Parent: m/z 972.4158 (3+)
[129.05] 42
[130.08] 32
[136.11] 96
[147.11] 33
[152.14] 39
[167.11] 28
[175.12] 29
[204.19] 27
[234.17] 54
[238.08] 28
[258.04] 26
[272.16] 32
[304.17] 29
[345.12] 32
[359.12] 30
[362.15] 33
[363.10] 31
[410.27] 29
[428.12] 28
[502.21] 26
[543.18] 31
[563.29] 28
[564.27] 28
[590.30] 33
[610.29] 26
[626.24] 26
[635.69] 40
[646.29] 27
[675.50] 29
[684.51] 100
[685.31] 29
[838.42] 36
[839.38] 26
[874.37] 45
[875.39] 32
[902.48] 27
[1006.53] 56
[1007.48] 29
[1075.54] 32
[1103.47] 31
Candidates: no confident match

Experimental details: The sample under study is from Mus musculus. Measurements were performed with Orbitrap Fusion Lumos as the instrument. Fragment m/z values are accurate only to about 0.5.